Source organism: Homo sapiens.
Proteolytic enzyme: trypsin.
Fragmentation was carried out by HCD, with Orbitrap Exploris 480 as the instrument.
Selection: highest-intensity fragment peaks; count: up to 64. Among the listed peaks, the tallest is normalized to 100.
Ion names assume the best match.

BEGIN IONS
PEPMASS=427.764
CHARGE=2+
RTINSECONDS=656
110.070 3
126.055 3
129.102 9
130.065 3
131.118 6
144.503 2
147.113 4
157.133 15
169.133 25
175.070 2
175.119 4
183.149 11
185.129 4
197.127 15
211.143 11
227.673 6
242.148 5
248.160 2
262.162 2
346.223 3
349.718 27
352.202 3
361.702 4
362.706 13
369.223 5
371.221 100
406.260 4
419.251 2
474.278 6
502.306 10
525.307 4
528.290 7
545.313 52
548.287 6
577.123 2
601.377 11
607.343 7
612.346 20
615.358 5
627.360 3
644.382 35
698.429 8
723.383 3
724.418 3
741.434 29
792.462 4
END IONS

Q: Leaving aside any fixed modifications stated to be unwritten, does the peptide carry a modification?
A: Yes. Modification list: carbamylation on K6.

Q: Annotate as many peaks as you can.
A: {"internal-PV-28": 169.133, "y1": 175.119, "a2": 183.149, "internal-PV": 197.127, "b2": 211.143, "y2": 346.223, "y6-17^2": 362.706, "y6^2": 371.221, "precursor-17^2": 419.251, "y3": 474.278, "y4-17": 528.290, "y4": 545.313, "y5-17": 627.360, "y5": 644.382, "y6": 741.434}

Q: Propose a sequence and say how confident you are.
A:
* IPVAQK(+43.01)R [high, 90%]

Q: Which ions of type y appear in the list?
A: y1, y2, y3, y4, y5 and y6.

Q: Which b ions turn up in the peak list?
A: b2.

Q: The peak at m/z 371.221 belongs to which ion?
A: The m/z 371.221 peak is y6^2, meaning the last 6 residues (PVAQKR), charge 2+.

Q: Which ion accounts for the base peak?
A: The peak at m/z 371.221 belongs to y6^2, i.e. the last 6 residues (PVAQKR), charge 2+.